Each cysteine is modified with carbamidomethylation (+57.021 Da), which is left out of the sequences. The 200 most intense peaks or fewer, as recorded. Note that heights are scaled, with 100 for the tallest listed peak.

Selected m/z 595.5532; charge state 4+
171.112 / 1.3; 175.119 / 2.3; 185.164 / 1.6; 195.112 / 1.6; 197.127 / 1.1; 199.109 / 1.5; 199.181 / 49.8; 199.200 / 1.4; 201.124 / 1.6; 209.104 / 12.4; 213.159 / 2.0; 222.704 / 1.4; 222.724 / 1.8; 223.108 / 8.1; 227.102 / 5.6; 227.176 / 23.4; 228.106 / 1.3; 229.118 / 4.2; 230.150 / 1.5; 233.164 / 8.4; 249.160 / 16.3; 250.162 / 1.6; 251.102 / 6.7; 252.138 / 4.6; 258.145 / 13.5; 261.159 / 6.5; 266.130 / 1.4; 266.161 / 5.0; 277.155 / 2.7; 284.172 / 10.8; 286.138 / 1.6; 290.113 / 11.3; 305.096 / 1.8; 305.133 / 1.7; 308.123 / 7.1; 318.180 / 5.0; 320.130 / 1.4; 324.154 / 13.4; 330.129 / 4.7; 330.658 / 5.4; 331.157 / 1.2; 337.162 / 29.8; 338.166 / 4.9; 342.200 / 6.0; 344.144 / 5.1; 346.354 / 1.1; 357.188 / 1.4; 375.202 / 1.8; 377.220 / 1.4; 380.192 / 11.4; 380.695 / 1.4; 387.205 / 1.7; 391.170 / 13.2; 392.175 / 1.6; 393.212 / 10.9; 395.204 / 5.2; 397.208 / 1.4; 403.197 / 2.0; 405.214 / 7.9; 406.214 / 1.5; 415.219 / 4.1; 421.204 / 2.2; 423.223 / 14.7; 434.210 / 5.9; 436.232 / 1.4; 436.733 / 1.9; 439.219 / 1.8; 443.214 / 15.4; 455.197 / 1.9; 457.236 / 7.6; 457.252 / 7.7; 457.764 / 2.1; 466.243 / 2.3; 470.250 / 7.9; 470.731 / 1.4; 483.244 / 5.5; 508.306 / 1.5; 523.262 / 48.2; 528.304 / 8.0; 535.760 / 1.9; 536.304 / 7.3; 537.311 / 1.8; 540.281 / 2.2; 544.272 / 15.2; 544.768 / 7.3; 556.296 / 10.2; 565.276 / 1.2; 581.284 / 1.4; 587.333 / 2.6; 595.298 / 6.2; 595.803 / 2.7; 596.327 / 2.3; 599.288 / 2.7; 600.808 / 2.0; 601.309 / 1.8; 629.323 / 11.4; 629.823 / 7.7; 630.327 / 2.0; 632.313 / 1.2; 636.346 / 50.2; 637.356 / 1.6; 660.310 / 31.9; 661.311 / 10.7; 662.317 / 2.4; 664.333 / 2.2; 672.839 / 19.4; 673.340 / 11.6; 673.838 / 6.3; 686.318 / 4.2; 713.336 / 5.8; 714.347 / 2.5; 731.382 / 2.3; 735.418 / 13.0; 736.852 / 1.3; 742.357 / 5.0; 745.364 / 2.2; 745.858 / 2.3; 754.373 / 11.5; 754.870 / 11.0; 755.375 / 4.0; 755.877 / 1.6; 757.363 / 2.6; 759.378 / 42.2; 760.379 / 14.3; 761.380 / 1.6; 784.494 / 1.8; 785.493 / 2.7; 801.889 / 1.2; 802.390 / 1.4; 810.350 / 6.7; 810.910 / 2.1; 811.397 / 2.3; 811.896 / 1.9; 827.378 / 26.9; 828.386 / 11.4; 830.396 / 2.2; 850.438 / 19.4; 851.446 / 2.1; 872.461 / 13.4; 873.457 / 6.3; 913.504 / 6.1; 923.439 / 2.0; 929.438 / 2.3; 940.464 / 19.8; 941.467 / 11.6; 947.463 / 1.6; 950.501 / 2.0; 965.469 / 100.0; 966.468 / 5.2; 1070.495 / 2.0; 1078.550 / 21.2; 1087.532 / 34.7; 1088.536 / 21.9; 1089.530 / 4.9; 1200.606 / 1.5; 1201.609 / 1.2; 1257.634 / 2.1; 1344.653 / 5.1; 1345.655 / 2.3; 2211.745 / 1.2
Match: AHQPPEVLYSGIFINNEWHK - 99%
Mods: none
Mass error: +1.2 ppm
Backbone bonds with an ion: 16 of 19
Protein's organism: Psylliodes chrysocephalus
Observed mass: 2378.184 Da
Assigned peaks: y2 284.172, y3 470.250, y4 599.288, y5 713.336, y6 827.378, y7 940.464, y7++ 470.731, y8 1087.532, y8++ 544.272, y9 1200.606, y9++ 600.808, y10 1257.634, y10++ 629.323, y11++ 672.839, y12++ 754.373, y13++ 810.910, b2 209.104, b3 337.162, b4 434.210, b6 660.310, b6++ 330.658, b7 759.378, b7++ 380.192, b8 872.461, b8++ 436.733, y2-H2O 266.161, y4-H2O 581.284, y6-NH3 810.350, y7-NH3 923.439, y8-NH3 1070.495, y8-NH3++ 535.760, y12-H2O++ 745.364, y12-NH3++ 745.858, y13-NH3++ 802.390, b7-NH3 742.357, a6 632.313, a7 731.382, internal SGI 258.145, internal YSG-H2O 290.113, internal YSG 308.123, internal GIF 318.180, internal PPE 324.154, internal EVL 342.200, internal FIN 375.202, internal SGIF 405.214, internal LYSG 421.204, internal PPEV 423.223, internal PPEVL 536.304, b6++ isotope 331.157, b3 isotope 338.166, b7++ isotope 380.695, internal SGIF isotope 406.214, internal PPEVL isotope 537.311, y9++ isotope 601.309, y10++ isotope 629.823, y10++ 2nd isotope 630.327, b6 isotope 661.311, b6 2nd isotope 662.317, y11++ isotope 673.340, y11++ 2nd isotope 673.838, y12++ isotope 754.870, y12++ 2nd isotope 755.375, y12++ 3rd isotope 755.877, b7 isotope 760.379, b7 2nd isotope 761.380, y6 isotope 828.386, b8 isotope 873.457, y7 isotope 941.467, y8 isotope 1088.536, y8 2nd isotope 1089.530, y9 isotope 1201.609

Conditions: Sample organism: Psylliodes chrysocephalus. The protease used was trypsin. Instrument: Q Exactive; fragmentation: HCD.